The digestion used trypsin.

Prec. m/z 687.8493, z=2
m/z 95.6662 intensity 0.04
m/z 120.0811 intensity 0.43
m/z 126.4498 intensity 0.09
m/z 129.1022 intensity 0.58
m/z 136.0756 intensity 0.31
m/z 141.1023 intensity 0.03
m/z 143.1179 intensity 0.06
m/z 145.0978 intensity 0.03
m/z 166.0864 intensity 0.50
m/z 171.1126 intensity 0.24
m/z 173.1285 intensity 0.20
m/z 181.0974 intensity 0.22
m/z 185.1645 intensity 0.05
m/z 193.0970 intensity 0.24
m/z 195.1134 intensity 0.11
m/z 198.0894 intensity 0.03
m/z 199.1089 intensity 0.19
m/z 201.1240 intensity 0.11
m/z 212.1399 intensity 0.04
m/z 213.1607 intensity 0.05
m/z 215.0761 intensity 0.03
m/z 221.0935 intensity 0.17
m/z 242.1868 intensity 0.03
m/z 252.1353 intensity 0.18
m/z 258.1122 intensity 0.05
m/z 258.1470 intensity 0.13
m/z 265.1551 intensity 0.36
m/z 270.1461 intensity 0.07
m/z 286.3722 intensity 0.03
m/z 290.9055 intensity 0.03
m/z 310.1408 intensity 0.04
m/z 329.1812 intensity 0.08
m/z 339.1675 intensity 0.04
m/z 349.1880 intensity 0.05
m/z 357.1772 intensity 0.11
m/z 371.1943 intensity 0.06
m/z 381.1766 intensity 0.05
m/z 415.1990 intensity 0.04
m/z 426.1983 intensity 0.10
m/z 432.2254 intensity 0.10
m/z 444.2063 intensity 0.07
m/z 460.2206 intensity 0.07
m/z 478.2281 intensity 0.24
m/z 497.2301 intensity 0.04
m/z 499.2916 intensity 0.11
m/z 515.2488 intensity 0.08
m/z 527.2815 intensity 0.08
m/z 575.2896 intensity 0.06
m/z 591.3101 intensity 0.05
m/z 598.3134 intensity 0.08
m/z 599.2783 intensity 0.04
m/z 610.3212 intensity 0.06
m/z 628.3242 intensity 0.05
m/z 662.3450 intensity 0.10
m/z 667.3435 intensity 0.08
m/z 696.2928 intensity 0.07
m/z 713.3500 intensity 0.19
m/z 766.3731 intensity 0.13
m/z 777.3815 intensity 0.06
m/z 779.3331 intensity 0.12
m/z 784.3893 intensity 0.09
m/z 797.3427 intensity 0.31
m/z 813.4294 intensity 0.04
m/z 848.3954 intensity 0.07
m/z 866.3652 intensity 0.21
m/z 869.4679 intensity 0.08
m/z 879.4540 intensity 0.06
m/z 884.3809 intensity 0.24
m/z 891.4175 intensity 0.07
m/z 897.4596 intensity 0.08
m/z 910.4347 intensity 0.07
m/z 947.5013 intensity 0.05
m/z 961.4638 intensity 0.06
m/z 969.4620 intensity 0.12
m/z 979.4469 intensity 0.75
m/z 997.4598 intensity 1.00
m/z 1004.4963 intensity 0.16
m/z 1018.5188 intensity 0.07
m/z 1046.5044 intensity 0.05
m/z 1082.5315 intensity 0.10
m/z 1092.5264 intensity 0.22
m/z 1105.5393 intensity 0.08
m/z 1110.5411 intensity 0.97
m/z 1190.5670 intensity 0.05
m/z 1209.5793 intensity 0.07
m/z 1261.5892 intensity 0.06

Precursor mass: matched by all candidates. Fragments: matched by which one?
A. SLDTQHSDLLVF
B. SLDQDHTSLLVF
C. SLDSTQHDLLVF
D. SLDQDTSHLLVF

Best fit: B
Matched b and y ions: 6 for A, 9 for B, 6 for C and 7 for D.

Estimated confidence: almost certain, 98%
Explained peaks:
- y1, 166.0864
- y2, 265.1551
- b2, 201.1240
- b4, 444.2063
- b6, 696.2928
- b7, 797.3427
- b8, 884.3809
- b9, 997.4598
- b10, 1110.5411
- b4-H2O, 426.1983
- b7-H2O, 779.3331
- b8-H2O, 866.3652
- b9-H2O, 979.4469
- b10-H2O, 1092.5264
- a2, 173.1285
- a9, 969.4620
- LV-CO internal, 185.1645
- LV internal, 213.1607
- LDQ internal, 357.1772
- imm F, 120.0811